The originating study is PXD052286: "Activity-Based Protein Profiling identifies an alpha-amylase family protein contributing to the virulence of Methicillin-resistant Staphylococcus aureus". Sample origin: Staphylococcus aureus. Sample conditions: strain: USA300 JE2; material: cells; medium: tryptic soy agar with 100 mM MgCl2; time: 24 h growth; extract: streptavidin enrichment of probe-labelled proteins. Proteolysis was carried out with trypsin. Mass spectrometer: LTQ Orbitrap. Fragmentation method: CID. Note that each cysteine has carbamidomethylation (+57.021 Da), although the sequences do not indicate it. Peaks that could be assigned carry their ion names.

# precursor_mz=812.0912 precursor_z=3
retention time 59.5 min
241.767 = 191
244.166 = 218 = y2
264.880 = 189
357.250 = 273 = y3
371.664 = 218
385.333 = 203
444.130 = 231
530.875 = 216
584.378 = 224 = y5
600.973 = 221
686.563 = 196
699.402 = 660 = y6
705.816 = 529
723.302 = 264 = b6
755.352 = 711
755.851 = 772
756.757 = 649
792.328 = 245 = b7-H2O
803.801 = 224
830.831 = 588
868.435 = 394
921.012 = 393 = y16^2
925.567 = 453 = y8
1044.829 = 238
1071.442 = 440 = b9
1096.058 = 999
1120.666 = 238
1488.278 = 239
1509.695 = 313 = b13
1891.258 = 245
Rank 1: VMDTFESFNPEIVILDVQLPK
Match probability: 90%
Lower-ranked matches: none in contention
Mods: none
Precursor error: +0.7 ppm
Matched intensity: 32%
Backbone bonds with an ion: 8 of 20
Taxon: Staphylococcus aureus
Order not shown by the fragments: V1-F5, S7-N9, P10-V13, V17-Q18, P20-K21